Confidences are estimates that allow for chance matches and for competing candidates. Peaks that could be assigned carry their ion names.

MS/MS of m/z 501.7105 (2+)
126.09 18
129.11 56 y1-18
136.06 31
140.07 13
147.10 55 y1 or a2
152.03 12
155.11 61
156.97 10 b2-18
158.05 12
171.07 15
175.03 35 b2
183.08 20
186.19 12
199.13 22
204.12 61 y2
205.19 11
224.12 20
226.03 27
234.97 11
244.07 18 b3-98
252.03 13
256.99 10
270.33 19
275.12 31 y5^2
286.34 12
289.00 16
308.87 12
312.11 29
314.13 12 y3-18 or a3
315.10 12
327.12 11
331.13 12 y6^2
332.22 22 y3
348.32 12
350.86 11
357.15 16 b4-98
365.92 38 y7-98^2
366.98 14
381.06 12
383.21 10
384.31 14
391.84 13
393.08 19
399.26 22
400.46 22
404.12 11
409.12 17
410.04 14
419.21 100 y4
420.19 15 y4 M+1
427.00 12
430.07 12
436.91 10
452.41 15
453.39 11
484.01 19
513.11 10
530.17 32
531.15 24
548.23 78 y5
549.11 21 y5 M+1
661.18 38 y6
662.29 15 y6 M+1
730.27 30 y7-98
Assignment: SSS[+79.9663]LESQGK, probability 90% or SS[+79.9663]SLESQGK, probability 5%
The site of the modification is ambiguous.
Chemical formula: C36H64N11O20P
Calculated monoisotopic mass: 1001.4067 Da
Mass error: -0.2 ppm
Bond coverage: 6 of 8
From protein: FERM domain-containing protein 4A (Frmd4a, Q8BIE6)
Observed mass: 1001.406 Da
Residues whose order the peaks leave open: G8-K9

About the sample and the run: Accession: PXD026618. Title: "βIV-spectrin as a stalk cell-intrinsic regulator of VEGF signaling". The sample was prepared from Mus musculus. Conditions of this sample: material: endothelial cells; extract: phosphopeptide enrichment, TiO2. Measured on Orbitrap Fusion Lumos. MS2 resolution: low (0.5 m/z tolerance).